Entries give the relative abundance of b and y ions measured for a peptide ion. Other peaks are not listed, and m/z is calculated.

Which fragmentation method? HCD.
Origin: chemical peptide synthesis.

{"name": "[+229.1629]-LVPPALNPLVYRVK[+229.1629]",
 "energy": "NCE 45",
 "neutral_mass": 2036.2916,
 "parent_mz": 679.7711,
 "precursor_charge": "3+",
 "mz": [343.254, 376.276, 442.323, 447.292, 475.344, 539.375, 552.361, 609.382, 631.445, 665.924, 701.443, 707.465, 749.969, 794.509, 798.495, 820.549, 893.577, 934.592, 1006.661, 1103.714, 1217.757, 1330.841, 1401.878, 1498.931, 1595.984],
 "intensity": [1.00, 0.19, 0.63, 0.01, 0.14, 0.02, 0.08, 0.04, 0.02, 0.03, 0.04, 0.14, 0.14, 0.06, 0.09, 0.04, 0.05, 0.05, 0.04, 0.27, 0.11, 0.05, 0.05, 0.10, 0.04],
 "assignment": ["b_1", "y_1", "b_2", "y_5²⁺", "y_2", "b_3", "y_7²⁺", "y_8²⁺", "y_3", "y_9²⁺", "y_10²⁺", "b_5", "y_11²⁺", "y_4", "y_12²⁺", "b_6", "y_5", "b_7", "y_6", "y_7", "y_8", "y_9", "y_10", "y_11", "y_12"]}

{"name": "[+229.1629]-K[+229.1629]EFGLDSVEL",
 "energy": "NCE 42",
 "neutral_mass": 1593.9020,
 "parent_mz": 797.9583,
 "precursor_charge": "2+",
 "mz": [132.102, 517.326, 574.839, 587.428, 618.355, 667.890, 716.471, 732.411, 863.539, 920.561, 1033.645, 1148.672, 1235.704],
 "intensity": [0.04, 0.08, 1.00, 0.04, 0.26, 0.03, 0.04, 0.02, 0.02, 0.03, 0.01, 0.07, 0.02],
 "assignment": ["y_1", "b_5²⁺", "b_6²⁺", "b_1", "b_7²⁺", "b_8²⁺", "b_2", "b_9²⁺", "b_3", "b_4", "b_5", "b_6", "b_7"]}

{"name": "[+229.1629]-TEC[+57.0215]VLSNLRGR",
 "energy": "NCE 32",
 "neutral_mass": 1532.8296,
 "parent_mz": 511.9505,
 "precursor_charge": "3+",
 "mz": [175.119, 232.140, 251.166, 308.188, 331.218, 351.704, 388.242, 408.246, 457.780, 460.260, 537.795, 602.317, 615.369, 620.291, 651.856, 680.366, 702.401, 719.360, 815.485, 832.444, 919.476, 1033.519],
 "intensity": [0.41, 0.19, 0.12, 0.09, 0.11, 0.12, 0.04, 0.10, 0.04, 0.49, 0.29, 0.12, 0.08, 0.99, 0.14, 0.41, 0.30, 1.00, 0.08, 0.15, 0.04, 0.06],
 "assignment": ["y_1", "y_2", "y_4²⁺", "y_5²⁺", "b_1", "y_6²⁺", "y_3", "y_7²⁺", "y_8²⁺", "b_2", "y_9²⁺", "y_10²⁺", "y_5", "b_3", "b_9²⁺", "b_10²⁺", "y_6", "b_4", "y_7", "b_5", "b_6", "b_7"]}

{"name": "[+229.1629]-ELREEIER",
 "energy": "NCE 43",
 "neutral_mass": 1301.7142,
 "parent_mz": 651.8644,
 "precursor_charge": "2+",
 "mz": [175.119, 304.162, 359.213, 379.224, 416.220, 417.246, 443.745, 472.297, 472.762, 500.287, 546.288, 564.809, 628.398, 675.331, 757.441, 886.483, 944.516, 999.567],
 "intensity": [1.00, 0.09, 0.46, 0.03, 0.01, 0.15, 0.10, 0.19, 0.07, 0.09, 0.12, 0.03, 0.04, 0.11, 0.03, 0.07, 0.03, 0.01],
 "assignment": ["y_1", "y_2", "b_1", "b_4²⁺", "y_6²⁺", "y_3", "b_5²⁺", "b_2", "y_7²⁺", "b_6²⁺", "y_4", "b_7²⁺", "b_3", "y_5", "b_4", "b_5", "y_7", "b_6"]}

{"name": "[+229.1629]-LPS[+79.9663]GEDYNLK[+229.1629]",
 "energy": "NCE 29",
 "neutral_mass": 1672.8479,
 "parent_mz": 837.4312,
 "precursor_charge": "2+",
 "mz": [343.254, 376.276, 440.307, 489.360, 603.403, 666.308, 766.466, 793.369, 881.493, 908.396, 1067.557, 1331.608],
 "intensity": [1.00, 0.23, 0.02, 0.08, 0.07, 0.03, 0.20, 0.02, 0.05, 0.03, 0.10, 0.03],
 "assignment": ["b_1", "y_1", "b_2", "y_2", "y_3", "y_9²⁺", "y_4", "b_5", "y_5", "b_6", "y_7", "y_9"]}

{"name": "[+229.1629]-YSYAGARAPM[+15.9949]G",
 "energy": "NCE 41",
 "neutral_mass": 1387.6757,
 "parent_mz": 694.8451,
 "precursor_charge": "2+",
 "mz": [223.075, 320.127, 391.165, 393.234, 480.266, 499.766, 535.285, 583.811, 643.329, 675.324, 714.366, 771.387, 842.425, 909.425, 996.457, 998.526],
 "intensity": [0.13, 0.35, 0.05, 0.62, 0.61, 1.00, 0.13, 0.04, 0.74, 0.02, 0.74, 0.97, 0.87, 0.04, 0.05, 0.04],
 "assignment": ["y_2", "y_3", "y_4", "b_1", "b_2", "b_7²⁺", "b_8²⁺", "b_9²⁺", "b_3", "y_7", "b_4", "b_5", "b_6", "y_9", "y_10", "b_7"]}

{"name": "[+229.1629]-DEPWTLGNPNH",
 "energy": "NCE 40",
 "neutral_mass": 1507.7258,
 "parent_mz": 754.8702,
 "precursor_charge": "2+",
 "mz": [156.077, 270.120, 345.197, 367.172, 474.240, 571.292, 651.321, 757.372, 858.419, 971.504, 1028.525, 1142.568],
 "intensity": [1.00, 0.13, 0.42, 0.22, 0.53, 0.17, 0.01, 0.21, 0.23, 0.07, 0.10, 0.10],
 "assignment": ["y_1", "y_2", "b_1", "y_3", "b_2", "b_3", "y_6", "b_4", "b_5", "b_6", "b_7", "b_8"]}

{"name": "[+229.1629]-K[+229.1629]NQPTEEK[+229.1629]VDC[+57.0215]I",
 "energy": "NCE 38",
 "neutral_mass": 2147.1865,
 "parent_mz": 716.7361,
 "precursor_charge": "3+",
 "mz": [292.133, 294.218, 351.239, 407.159, 415.268, 463.795, 514.319, 578.840, 587.428, 643.361, 660.339, 701.471, 821.990, 829.530, 863.486, 871.524, 929.038, 992.528, 1027.630, 1121.571, 1156.673, 1222.619, 1285.715, 1319.671, 1447.730, 1561.773],
 "intensity": [0.10, 0.13, 0.30, 0.02, 1.00, 0.06, 0.15, 0.21, 0.11, 0.18, 0.03, 0.09, 0.07, 0.14, 0.09, 0.01, 0.03, 0.09, 0.01, 0.08, 0.03, 0.05, 0.03, 0.17, 0.01, 0.01],
 "assignment": ["y_2", "b_1²⁺", "b_2²⁺", "y_3", "b_3²⁺", "b_4²⁺", "b_5²⁺", "b_6²⁺", "b_1", "b_7²⁺", "y_9²⁺", "b_2", "b_8²⁺", "b_3", "y_5", "b_9²⁺", "b_10²⁺", "y_6", "b_5", "y_7", "b_6", "y_8", "b_7", "y_9", "y_10", "y_11"]}

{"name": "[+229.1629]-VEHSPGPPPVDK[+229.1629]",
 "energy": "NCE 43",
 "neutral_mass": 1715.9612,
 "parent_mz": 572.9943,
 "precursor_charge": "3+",
 "mz": [298.174, 329.239, 341.690, 344.216, 376.276, 390.216, 392.742, 418.727, 441.268, 458.281, 467.253, 491.303, 515.780, 590.371, 595.340, 630.351, 682.372, 687.424, 779.425, 784.477, 836.446, 881.529, 938.551],
 "intensity": [0.77, 0.28, 0.83, 0.33, 0.97, 0.14, 0.75, 0.54, 0.14, 1.00, 0.06, 0.50, 0.02, 0.24, 0.53, 0.02, 0.53, 0.98, 0.04, 0.62, 0.16, 0.05, 0.04],
 "assignment": ["b_3²⁺", "b_1", "b_4²⁺", "y_4²⁺", "y_1", "b_5²⁺", "y_5²⁺", "b_6²⁺", "y_6²⁺", "b_2", "b_7²⁺", "y_2", "b_8²⁺", "y_3", "b_3", "y_10²⁺", "b_4", "y_4", "b_5", "y_5", "b_6", "y_6", "y_7"]}

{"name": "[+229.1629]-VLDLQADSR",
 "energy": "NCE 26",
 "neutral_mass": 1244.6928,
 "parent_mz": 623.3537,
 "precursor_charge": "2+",
 "mz": [175.119, 262.151, 329.239, 377.178, 442.323, 557.350, 670.434, 689.358, 798.492, 804.385, 869.529, 917.469, 984.556, 1071.588],
 "intensity": [0.04, 1.00, 0.09, 0.01, 0.04, 0.29, 0.04, 0.26, 0.05, 0.03, 0.03, 0.09, 0.72, 0.02],
 "assignment": ["y_1", "y_2", "b_1", "y_3", "b_2", "b_3", "b_4", "y_6", "b_5", "y_7", "b_6", "y_8", "b_7", "b_8"]}